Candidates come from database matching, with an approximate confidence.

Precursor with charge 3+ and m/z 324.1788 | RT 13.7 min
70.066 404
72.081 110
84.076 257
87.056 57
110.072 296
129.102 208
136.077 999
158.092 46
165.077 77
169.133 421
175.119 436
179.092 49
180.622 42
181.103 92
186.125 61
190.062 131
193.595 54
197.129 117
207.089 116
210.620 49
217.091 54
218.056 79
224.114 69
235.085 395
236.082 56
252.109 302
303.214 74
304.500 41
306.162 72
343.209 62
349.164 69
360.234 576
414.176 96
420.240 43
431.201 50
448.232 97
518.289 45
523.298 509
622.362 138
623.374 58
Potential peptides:
1. NHPVYGKR - 99%
Mods: none; Elemental formula: C43H67N15O11; Precursor mass error: +0.1 ppm; Matched intensity: 77%; Backbone bonds with an ion: 6 of 7; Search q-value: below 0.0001; Protein: Small ribosomal subunit protein uS17 (rpsQ, P0A4B3); Protein positions: 31-38; Organism: Streptococcus pneumoniae; Precursor neutral mass: 969.515 Da; Residues the ladder does not order: N1-H2
Annotated peaks: P immonium = 70.066, V immonium = 72.081, a1 = 87.056, H immonium = 110.072, Y immonium = 136.077, y1-NH3 = 158.092, internal PV-CO = 169.133, y1 = 175.119, y3++ = 180.622, internal GK = 186.125, internal PV = 197.129, a2 = 224.114, b2-NH3 = 235.085, b2 = 252.109, y2 = 303.214, y3-NH3 = 343.209, b3 = 349.164, y3 = 360.234, b4-NH3 = 431.201, b4 = 448.232, y4 = 523.298, y5 = 622.362

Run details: Derived from Streptococcus pneumoniae TIGR4. Recorded for this sample: strain: TIGR4; material: purified 70S ribosome; extract: in-gel trypsin digest, three gel slices. Enzymatic digestion was performed using trypsin. The spectra were recorded on Q Exactive HF.